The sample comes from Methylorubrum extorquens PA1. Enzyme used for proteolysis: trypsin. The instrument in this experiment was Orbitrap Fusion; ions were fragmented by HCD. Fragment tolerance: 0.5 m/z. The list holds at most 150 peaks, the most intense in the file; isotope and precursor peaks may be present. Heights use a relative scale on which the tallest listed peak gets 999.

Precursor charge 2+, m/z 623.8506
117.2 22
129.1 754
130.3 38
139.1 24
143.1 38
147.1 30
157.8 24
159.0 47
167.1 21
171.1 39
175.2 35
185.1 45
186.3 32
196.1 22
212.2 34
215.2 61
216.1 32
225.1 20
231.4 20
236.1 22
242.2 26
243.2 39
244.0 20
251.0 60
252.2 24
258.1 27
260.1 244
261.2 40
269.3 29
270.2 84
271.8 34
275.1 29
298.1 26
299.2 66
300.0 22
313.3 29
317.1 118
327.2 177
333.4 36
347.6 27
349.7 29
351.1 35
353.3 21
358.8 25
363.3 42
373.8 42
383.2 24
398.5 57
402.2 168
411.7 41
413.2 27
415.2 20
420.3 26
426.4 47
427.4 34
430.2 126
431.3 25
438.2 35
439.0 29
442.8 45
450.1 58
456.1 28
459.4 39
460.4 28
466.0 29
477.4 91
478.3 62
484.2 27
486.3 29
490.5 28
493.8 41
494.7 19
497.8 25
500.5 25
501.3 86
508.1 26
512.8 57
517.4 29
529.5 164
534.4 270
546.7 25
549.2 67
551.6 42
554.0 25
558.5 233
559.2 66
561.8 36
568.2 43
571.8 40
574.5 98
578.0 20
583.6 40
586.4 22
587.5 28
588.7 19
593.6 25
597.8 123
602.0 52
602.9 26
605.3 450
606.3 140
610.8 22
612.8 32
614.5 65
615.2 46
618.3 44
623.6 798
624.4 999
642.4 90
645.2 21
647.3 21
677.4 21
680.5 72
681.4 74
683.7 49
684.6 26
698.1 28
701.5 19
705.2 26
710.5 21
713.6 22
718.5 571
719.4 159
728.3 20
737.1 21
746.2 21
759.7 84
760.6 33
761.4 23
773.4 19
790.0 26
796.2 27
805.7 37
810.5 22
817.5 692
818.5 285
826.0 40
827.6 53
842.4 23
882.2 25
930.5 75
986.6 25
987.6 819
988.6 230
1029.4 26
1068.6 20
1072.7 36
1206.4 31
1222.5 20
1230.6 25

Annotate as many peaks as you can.
y1+ 175.2, y4+ 420.3, y5+ 477.4, y6+ 534.4, y7+ 605.3, y8+ 718.5, y9+ 817.5, y10+ 930.5, y11+ 987.6, y12++ 558.5, b2+ 260.1, b3+ 317.1, b4+ 430.2, b5+ 529.5, b6+ 642.4, b9+ 827.6, b2-H2O+ 242.2, b2-NH3+ 243.2, b3-H2O+ 299.2, b4-NH3+ 413.2, b9-NH3+ 810.5, a5+ 501.3, a4+ or y4-H2O+ 402.2, b4+ 13C 431.3, y7+ 13C 606.3, y8+ 13C 719.4, y9+ 13C 818.5, y11+ 13C 988.6

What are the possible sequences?
MKGIVLAGGSGTR (prob. 0.99)

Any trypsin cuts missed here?
1 in total, after K2.

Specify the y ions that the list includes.
y1, y4, y5, y6, y7, y8, y9, y10, y11 and y12.